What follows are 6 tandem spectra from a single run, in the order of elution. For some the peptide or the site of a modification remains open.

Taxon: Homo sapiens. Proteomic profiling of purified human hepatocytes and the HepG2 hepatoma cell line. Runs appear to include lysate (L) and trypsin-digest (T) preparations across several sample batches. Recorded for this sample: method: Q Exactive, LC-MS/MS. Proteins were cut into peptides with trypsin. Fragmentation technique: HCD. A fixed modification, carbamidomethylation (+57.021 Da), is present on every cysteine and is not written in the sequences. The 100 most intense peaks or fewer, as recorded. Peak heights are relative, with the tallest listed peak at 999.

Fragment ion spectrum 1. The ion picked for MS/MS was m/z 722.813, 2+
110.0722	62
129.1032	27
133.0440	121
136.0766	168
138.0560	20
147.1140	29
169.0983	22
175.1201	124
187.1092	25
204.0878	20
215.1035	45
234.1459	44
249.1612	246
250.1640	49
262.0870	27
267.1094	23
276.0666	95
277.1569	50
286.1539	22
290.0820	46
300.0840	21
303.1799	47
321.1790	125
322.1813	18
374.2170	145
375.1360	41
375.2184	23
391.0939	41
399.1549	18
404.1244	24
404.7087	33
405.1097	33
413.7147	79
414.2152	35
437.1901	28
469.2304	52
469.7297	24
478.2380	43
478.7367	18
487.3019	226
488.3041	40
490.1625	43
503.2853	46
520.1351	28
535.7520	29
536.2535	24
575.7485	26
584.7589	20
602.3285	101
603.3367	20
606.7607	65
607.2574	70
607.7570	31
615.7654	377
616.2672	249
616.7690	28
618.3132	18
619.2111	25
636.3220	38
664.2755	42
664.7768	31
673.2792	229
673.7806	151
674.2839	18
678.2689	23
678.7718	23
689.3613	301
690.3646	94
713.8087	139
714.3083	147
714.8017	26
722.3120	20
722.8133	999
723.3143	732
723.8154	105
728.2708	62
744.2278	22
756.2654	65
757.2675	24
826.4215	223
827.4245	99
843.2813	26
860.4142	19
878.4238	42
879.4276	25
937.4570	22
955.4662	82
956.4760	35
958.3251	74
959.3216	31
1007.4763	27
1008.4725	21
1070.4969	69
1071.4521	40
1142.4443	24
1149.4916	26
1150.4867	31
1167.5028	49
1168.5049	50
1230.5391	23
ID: VDCDQ(+0.98)HSDIAQR
Assignment confidence: 99%
Also possible: none in contention
Species: Homo sapiens
Identified fragments: precursor^2+ 722.8133 | precursor^2+ isotope 723.3143 | y10^2+ 615.7654 | y6 689.3613 | y10^2+ isotope 616.2672 | y11^2+ 673.2792 | y4 487.3019 | y7 826.4215 | y11^2+ isotope 673.7806 | precursor-17^2+ 714.3083 | y3 374.2170 | precursor-18^2+ 713.8087 | y1 175.1201 | C(cam) immonium 133.0440 | precursor^2+ 2nd isotope 723.8154 | y5 602.3285 | y7 isotope 827.4245 | int. DC 276.0666 | y6 isotope 690.3646 | y8 955.4662 | y7^2+ 413.7147 | b8 958.3251 | y10-17^2+ 607.2574 | y9 1070.4969 | b6 756.2654 | y10-18^2+ 606.7607 | H immonium 110.0722 | a6 728.2708 | y8-18^2+ 469.2304 | y2 303.1799 | b2 215.1035 | y8^2+ 478.2380 | b4 490.1625 | y11-18^2+ 664.2755 | b3 375.1360 | int. DCD 391.0939 | y4 isotope 488.3041 | y8 isotope 956.4760 | y7^2+ isotope 414.2152 | int. CDQ(+0.98) 405.1097 | y7-18^2+ 404.7087 | y10-17^2+ isotope 607.7570 | y11-18^2+ isotope 664.7768 | b8 isotope 959.3216 | y9^2+ 535.7520 | y10^2+ 2nd isotope 616.7690 | int. DCDQ(+0.98) 520.1351 | b5 619.2111 | a2 187.1092 | y9^2+ isotope 536.2535 | b10 1142.4443 | b6 isotope 757.2675 | y8-18^2+ isotope 469.7297 | y3 isotope 375.2184 | int. Q(+0.98)H 267.1094 | y8-18 937.4570 | y2-17 286.1539 | y5 isotope 603.3367 | y11^2+ 2nd isotope 674.2839 | y8^2+ isotope 478.7367

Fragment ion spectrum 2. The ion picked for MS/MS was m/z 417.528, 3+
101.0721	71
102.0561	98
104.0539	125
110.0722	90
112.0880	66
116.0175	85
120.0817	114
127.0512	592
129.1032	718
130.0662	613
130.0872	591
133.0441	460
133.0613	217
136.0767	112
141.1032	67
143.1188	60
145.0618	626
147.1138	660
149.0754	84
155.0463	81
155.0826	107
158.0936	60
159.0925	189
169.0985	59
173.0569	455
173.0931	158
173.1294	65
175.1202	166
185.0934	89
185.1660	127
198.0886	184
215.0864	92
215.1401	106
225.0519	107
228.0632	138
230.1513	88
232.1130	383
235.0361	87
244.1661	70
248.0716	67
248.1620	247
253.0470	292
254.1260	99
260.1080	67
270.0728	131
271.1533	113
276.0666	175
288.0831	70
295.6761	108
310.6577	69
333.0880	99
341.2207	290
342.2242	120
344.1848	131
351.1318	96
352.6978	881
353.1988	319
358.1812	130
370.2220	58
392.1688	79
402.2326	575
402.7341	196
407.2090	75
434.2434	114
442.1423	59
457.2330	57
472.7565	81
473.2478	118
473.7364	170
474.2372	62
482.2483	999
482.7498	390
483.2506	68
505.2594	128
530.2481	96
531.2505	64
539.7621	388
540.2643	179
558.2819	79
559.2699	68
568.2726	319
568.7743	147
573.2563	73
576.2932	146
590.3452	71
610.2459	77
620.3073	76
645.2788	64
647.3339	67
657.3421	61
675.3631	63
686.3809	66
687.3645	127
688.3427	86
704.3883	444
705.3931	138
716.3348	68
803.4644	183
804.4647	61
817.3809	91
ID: DGDCVNRWTK
Assignment confidence: 99%
Also possible: none in contention
Species: Homo sapiens
Identified fragments: y7^2+ 482.2483 | y5^2+ 352.6978 | y1-18 129.1032 | y1 147.1138 | a2 145.0618 | y1-17 130.0872 | y6^2+ 402.2326 | C(cam) immonium 133.0441 | b2 173.0569 | y5 704.3883 | y7^2+ isotope 482.7498 | y8^2+ 539.7621 | int. CV-28 232.1130 | y5^2+ isotope 353.1988 | y9^2+ 568.2726 | y2 248.1620 | y6^2+ isotope 402.7341 | W immonium 159.0925 | y6 803.4644 | y8^2+ isotope 540.2643 | int. DC 276.0666 | y7-17^2+ 473.7364 | y9^2+ isotope 568.7743 | y5 isotope 705.3931 | b3-18 270.0728 | y5-17^2+ 344.1848 | y5-17 687.3645 | y7-18^2+ 473.2478 | y3 434.2434 | int. NR 271.1533 | y4^2+ 295.6761 | int. GDC 333.0880 | y2-18 230.1513 | b2-18 155.0463 | int. NRWT 558.2819 | y4 590.3452 | b3 288.0831 | y7^2+ 2nd isotope 483.2506 | y9-18^2+ 559.2699 | int. CV 260.1080 | int. DC-28 248.0716 | y5-18 686.3809 | R-17 immonium 112.0880 | y7-17^2+ isotope 474.2372 | y6 isotope 804.4647 | int. VNR 370.2220 | int. NRW 457.2330

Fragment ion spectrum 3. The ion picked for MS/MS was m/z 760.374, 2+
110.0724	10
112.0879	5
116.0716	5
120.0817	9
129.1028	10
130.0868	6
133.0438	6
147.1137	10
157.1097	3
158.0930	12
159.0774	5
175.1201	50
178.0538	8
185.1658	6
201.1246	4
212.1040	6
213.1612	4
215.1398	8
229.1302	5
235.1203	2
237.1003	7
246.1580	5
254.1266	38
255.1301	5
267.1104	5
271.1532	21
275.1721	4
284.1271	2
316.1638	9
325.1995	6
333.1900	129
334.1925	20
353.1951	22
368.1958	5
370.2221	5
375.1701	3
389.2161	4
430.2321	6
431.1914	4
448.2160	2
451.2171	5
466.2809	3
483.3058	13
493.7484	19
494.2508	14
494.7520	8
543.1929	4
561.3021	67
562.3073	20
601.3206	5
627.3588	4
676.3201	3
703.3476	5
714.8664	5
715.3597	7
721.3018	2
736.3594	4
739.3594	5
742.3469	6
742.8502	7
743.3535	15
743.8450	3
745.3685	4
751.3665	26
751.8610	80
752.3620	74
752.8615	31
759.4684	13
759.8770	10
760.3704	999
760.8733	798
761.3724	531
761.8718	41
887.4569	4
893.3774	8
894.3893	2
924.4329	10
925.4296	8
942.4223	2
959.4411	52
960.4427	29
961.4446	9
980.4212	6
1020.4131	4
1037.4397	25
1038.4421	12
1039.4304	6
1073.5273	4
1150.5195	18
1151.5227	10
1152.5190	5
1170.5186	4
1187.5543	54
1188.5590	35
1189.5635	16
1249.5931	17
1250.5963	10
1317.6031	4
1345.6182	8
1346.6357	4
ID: NRVIGSGCN(+0.98)LDSAR
Assignment confidence: 99%
Also possible: none in contention
Identified fragments: precursor^2+ 760.3704 | precursor^2+ isotope 760.8733 | precursor^2+ 2nd isotope 761.3724 | y3 333.1900 | precursor-17^2+ 751.8610 | precursor-17^2+ isotope 752.3620 | y5 561.3021 | b11 1187.5543 | b9 959.4411 | y1 175.1201 | precursor^2+ 3rd isotope 761.8718 | b2-17 254.1266 | b11 isotope 1188.5590 | precursor-17^2+ 2nd isotope 752.8615 | b9 isotope 960.4427 | precursor-18^2+ 751.3665 | y10 1037.4397 | b3-17 353.1951 | b2 271.1532 | y3 isotope 334.1925 | y5 isotope 562.3073 | y11 1150.5195 | y12 1249.5931 | b11 2nd isotope 1189.5635 | b4 483.3058 | y1-17 158.0930 | y10 isotope 1038.4421 | y11 isotope 1151.5227 | y12 isotope 1250.5963 | y3-17 316.1638 | b9 2nd isotope 961.4446 | y8 893.3774 | b13 1345.6182 | int. VI-28 185.1658 | y9 980.4212 | C(cam) immonium 133.0438 | R-17 immonium 112.0879 | y2 246.1580 | y2-17 229.1302 | y11 2nd isotope 1152.5190 | int. SA 159.0774 | b2-17 isotope 255.1301 | b3 370.2221 | y13^2+ 703.3476 | y4-17 431.1914 | int. VI 213.1612 | b6 627.3588 | y10-17 1020.4131 | b11-17 1170.5186 | b4-17 466.2809 | y6 676.3201 | y1-18 157.1097 | b9-17 942.4223 | y4 448.2160

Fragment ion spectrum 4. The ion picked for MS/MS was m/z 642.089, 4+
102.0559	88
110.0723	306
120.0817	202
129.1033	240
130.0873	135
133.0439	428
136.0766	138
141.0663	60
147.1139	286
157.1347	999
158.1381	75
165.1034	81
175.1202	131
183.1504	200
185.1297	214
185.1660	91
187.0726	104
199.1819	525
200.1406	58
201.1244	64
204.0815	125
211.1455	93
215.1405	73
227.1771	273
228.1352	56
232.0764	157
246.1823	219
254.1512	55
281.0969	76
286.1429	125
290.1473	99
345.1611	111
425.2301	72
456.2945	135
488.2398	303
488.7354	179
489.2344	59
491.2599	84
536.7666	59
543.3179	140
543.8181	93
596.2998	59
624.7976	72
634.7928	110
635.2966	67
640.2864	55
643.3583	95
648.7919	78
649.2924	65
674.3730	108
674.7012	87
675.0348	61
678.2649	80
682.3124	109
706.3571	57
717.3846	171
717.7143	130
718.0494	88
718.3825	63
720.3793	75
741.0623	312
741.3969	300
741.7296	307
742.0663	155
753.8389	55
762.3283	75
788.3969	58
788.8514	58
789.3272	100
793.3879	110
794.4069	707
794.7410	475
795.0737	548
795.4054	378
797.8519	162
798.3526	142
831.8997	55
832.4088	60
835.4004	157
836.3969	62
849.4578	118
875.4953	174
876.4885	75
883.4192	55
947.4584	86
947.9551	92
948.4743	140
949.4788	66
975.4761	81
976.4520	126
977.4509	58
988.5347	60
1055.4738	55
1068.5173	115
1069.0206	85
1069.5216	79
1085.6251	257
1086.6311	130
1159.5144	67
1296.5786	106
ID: ALCAEADRLQQSHPLSATQIQ(+0.98)VK
Assignment confidence: 45%
Also possible: ALCAEADRLQQSHPLSATQ(+0.98)IQVK [45%]
Same sequence; the site is what is uncertain.
Species: Homo sapiens
Identified fragments (top candidate): a2 157.1347 | y21^3+ 794.4069 | y21^3+ 2nd isotope 795.0737 | y21^3+ isotope 794.7410 | C(cam) immonium 133.0439 | y21^3+ 3rd isotope 795.4054 | y20^3+ 741.0623 | y20^3+ 2nd isotope 741.7296 | H immonium 110.0723 | y20^3+ isotope 741.3969 | y1 147.1139 | y10 1085.6251 | y1-18 129.1033 | y2 246.1823 | b2 185.1297 | y8 875.4953 | y19^3+ 717.3846 | y20^3+ 3rd isotope 742.0663 | y10^2+ 543.3179 | y1-17 130.0873 | y10 isotope 1086.6311 | y19^3+ isotope 717.7143 | b3 345.1611 | y18^3+ 674.3730 | y10^2+ isotope 543.8181 | y19^3+ 2nd isotope 718.0494 | E immonium 102.0559 | y18^3+ isotope 674.7012 | b18^2+ 975.4761 | a2 isotope 158.1381 | y19^3+ 3rd isotope 718.3825 | y18^3+ 2nd isotope 675.0348

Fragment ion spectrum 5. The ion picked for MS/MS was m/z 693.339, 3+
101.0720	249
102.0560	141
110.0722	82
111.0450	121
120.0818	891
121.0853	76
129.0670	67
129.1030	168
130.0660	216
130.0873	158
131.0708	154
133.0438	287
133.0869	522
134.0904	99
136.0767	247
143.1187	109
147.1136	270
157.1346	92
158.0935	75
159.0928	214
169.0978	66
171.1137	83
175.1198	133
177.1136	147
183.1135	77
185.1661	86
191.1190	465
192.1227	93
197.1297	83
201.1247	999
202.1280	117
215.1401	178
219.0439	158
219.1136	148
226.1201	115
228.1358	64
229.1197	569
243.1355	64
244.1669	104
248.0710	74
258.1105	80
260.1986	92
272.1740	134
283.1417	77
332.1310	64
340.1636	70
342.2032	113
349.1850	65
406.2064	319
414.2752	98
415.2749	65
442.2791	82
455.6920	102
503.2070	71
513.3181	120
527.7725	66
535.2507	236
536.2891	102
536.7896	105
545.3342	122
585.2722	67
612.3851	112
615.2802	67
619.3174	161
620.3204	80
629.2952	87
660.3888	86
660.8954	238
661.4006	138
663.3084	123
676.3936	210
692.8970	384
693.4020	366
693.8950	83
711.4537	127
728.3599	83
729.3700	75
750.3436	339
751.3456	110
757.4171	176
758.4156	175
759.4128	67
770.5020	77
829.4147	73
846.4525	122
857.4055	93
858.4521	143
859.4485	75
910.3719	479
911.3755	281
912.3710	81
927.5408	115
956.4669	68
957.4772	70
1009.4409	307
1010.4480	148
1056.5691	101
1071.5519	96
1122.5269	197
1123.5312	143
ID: DILSN(+0.98)GQQVLVCSQEGSSR
Assignment confidence: 45%
Also possible: DILSNGQQ(+0.98)VLVCSQEGSSR [40%]; DILSNGQ(+0.98)QVLVCSQEGSSR [10%]
Same sequence; the site is what is uncertain.
Species: Homo sapiens
Identified fragments (top candidate): a2 201.1247 | b2 229.1197 | y8 910.3719 | y7 750.3436 | y4 406.2064 | y9 1009.4409 | C(cam) immonium 133.0438 | y8 isotope 911.3755 | Q immonium 101.0720 | y5 535.2507 | y10 1122.5269 | y9 isotope 1010.4480 | y10 isotope 1123.5312 | E immonium 102.0560 | y1 175.1198 | y6 663.3084 | a2 isotope 202.1280 | b3 342.2032 | y7 isotope 751.3456 | y8^2+ 455.6920 | b8 857.4055 | y8 2nd isotope 912.3710 | y1-17 158.0935 | a8 829.4147 | b9 isotope 957.4772 | b9 956.4669 | y3 349.1850

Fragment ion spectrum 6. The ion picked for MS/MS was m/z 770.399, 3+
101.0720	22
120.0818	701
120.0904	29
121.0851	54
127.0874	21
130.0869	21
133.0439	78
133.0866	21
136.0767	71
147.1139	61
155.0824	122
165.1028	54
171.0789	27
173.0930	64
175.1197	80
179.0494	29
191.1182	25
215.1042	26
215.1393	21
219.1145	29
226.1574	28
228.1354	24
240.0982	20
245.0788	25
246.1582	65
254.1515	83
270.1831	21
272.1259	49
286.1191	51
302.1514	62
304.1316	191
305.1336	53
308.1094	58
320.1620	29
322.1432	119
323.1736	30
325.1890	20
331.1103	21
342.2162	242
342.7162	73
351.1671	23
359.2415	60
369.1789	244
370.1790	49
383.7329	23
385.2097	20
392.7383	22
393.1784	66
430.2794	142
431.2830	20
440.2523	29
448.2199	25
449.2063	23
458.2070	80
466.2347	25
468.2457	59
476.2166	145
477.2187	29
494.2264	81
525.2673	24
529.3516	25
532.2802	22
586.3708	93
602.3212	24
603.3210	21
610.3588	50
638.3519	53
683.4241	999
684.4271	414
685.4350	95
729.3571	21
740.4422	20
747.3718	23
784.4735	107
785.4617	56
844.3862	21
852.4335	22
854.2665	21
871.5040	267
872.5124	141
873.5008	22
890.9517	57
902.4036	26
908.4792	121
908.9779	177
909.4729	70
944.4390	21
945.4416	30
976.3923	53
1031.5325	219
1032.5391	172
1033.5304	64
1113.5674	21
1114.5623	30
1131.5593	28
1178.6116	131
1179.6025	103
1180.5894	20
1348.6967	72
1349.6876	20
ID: SSFATPGVN(+0.98)VGLFCSTPGVALAR
Assignment confidence: 99%
Also possible: none in contention
Species: Homo sapiens
Identified fragments: y7 683.4241 | F immonium 120.0818 | y7 isotope 684.4271 | y9 871.5040 | int. PGVN(+0.98) 369.1789 | y7^2+ 342.2162 | y10 1031.5325 | b3-18 304.1316 | y18^2+ isotope 908.9779 | y10 isotope 1032.5391 | b5-18 476.2166 | y4 430.2794 | y9 isotope 872.5124 | y11 1178.6116 | int. PG 155.0824 | y18^2+ 908.4792 | b3 322.1432 | y8 784.4735 | y7 2nd isotope 685.4350 | y6 586.3708 | int. PGV 254.1515 | b5 494.2264 | y1 175.1197 | C(cam) immonium 133.0439 | y7^2+ isotope 342.7162 | y13 1348.6967 | y18^2+ 2nd isotope 909.4729 | b4 393.1784 | y2 246.1582 | int. AT 173.0930 | int. FAT-18 302.1514 | y3 359.2415 | int. PGVN(+0.98)V 468.2457 | int. FC 308.1094 | F immonium isotope 121.0851 | b3-18 isotope 305.1336 | int. GVN(+0.98) 272.1259 | int. PGVN(+0.98) isotope 370.1790 | int. FA 219.1145 | b5-18 isotope 477.2187 | int. FAT 320.1620 | b12 1131.5593 | int. VN(+0.98) 215.1042 | a5 466.2347 | int. FA-28 191.1182 | y5 529.3516 | int. PGVN(+0.98)VG 525.2673 | int. GVA 228.1354 | b8 747.3718 | y8-18^2+ 383.7329 | y8^2+ 392.7383 | b8-18 729.3571 | b10-17 944.4390 | int. PG-28 127.0874 | b9-18 844.3862 | int. VGL 270.1831 | b12-18 1113.5674 | int. PGVA 325.1890 | int. N(+0.98)VGL 385.2097 | y4 isotope 431.2830